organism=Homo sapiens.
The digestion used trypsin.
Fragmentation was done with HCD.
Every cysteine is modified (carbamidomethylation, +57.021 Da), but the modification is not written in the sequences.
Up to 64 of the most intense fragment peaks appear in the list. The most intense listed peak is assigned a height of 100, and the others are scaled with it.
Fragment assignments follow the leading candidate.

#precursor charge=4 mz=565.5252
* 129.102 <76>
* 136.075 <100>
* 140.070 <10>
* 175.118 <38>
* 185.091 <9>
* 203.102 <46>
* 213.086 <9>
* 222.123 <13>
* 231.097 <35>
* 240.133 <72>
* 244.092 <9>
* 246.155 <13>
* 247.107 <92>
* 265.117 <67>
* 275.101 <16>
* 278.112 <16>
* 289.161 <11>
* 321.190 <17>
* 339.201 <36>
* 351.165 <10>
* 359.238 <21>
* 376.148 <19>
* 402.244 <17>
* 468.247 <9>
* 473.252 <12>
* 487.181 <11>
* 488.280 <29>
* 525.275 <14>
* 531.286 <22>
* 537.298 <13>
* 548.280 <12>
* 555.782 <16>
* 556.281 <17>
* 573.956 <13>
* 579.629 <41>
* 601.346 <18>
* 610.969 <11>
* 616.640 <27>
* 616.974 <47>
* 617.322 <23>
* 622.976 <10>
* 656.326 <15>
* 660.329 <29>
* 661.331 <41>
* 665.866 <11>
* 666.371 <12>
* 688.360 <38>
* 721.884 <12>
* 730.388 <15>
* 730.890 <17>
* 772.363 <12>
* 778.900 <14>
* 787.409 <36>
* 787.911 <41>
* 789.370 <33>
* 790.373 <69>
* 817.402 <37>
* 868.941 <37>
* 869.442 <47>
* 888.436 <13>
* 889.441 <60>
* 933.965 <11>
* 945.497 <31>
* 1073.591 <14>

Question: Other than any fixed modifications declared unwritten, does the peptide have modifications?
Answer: No, none.

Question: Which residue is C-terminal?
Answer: Arginine (R)

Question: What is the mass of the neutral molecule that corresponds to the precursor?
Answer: It comes to 2258.072 Da, via (m/z − 1.00728) × 4.

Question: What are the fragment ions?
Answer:
mz,ion
175.118,y1 +R
246.155,y2 +A
359.238,y3 +L
488.280,y4 +E
617.322,y5 +E
688.360,y6 +A
817.402,y7 +E
945.497,y8 +K
473.252,y8++
1073.591,y9 +K
537.298,y9++
601.346,y10++ +K
665.866,y11++ +E
730.388,y12++ +E
787.409,y13++ +N
525.275,y13+++
868.941,y14++ +Y
579.629,y14+++
656.326,y16+++ +TE
778.900,y13-NH3++
275.101,b2-H2O
376.148,b3-H2O
265.117,a2
136.075,Imm-Y
666.371,y11++ iso1
730.890,y12++ iso1
787.911,y13++ iso1
869.442,y14++ iso1

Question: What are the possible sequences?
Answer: EYTEYNEEKKKEAEELAR
Certainty: 99%
Alternative assignments: none in contention

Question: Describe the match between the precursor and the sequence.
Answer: Error +0.6 ppm vs. calculated m/z 565.5248.

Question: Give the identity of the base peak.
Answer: The peak at m/z 136.075 comes from Imm-Y, that is, the immonium ion of tyrosine.

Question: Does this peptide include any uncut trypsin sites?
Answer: missed=3; after K9, K10 and K11.